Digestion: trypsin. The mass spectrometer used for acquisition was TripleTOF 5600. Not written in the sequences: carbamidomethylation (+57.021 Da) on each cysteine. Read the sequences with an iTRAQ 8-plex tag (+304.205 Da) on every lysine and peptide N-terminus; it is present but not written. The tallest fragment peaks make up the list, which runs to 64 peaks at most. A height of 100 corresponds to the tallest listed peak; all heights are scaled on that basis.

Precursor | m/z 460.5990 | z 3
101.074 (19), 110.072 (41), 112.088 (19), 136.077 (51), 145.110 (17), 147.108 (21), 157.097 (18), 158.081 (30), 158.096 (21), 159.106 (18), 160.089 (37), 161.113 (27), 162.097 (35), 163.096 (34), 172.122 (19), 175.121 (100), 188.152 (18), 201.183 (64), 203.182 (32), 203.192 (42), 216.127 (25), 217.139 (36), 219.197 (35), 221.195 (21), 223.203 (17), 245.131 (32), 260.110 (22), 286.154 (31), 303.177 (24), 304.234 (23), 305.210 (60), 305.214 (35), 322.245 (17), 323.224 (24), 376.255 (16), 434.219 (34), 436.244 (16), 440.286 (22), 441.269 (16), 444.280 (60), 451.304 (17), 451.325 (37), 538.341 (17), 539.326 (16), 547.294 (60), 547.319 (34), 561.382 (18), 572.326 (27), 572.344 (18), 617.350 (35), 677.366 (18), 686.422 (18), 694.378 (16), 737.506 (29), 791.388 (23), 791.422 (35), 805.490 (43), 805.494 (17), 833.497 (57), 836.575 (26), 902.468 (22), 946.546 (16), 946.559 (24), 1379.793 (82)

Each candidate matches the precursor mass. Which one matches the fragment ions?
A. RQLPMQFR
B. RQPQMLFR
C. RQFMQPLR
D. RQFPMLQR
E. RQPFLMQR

E, RQPFLMQR.

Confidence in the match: very strong
Fragment ions:
y1	175.121
y2	303.177
y3	434.219
y4	547.294
y5	694.378
y6	791.422
b3	686.422
b4	833.497
b5	946.559
y2-NH3	286.154
y7-NH3	902.468
b2-NH3	572.344
a2	561.382
a4	805.494
precursor	1379.793
Imm-R-NH3	112.088
tag ion	305.214